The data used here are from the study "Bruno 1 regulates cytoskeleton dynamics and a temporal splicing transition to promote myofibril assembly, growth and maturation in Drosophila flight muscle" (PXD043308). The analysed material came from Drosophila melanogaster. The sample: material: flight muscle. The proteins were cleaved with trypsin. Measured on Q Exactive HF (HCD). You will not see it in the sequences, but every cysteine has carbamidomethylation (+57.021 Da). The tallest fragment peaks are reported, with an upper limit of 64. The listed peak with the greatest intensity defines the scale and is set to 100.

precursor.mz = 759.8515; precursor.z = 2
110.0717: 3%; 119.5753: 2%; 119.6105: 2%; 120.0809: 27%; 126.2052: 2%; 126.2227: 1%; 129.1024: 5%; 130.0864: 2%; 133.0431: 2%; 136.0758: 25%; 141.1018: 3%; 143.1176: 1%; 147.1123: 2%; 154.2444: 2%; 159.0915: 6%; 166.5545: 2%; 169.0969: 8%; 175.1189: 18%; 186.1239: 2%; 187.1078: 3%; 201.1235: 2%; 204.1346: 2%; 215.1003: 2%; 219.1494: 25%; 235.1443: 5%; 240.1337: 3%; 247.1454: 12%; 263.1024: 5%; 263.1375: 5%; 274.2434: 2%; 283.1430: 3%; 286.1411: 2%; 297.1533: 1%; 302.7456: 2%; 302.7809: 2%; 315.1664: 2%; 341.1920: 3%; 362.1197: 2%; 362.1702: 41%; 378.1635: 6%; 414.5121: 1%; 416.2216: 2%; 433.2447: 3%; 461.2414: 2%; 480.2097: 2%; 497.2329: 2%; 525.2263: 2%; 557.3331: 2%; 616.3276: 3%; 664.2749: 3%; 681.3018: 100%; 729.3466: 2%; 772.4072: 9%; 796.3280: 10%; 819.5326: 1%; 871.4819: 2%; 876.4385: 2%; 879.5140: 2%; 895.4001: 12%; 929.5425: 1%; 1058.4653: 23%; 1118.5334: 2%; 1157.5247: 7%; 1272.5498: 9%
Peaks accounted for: y1 (175.1189) | y5 (681.3018) | y6 (796.3280) | y7 (895.4001) | y8 (1058.4653) | y9 (1157.5247) | y10 (1272.5498) | b2 (247.1454) | b3 (362.1702) | b4 (461.2414) | y5-NH3 (664.2749) | a2 (219.1494) | a4 (433.2447) | internal DV-CO (187.1078) | internal DV (215.1003) | internal VY-CO (235.1443) | internal FD (263.1024) | internal VY (263.1375) | internal DVY (378.1635) | immonium F (120.0809) | immonium Y (136.0758)
Likeliest peptide: VFDVYVDPMYDR
How sure: 99%
PTMs: none | Chemical formula: C70H99N15O21S | Error: +1.6 ppm | Matched intensity: 77% | Order taken from the database: V1-F2, P8-D11
Looks chimeric with: APAVGIDLGTTYSCVGVFQHGK, 3+, precursor 759.72. Ions: y1 (147.1123) | b2 (169.0969) | y2 (204.1346) | b3 (240.1337) | y3 (341.1920) | y7 (772.4072) | y8 (871.4819) | y10 (1118.5334)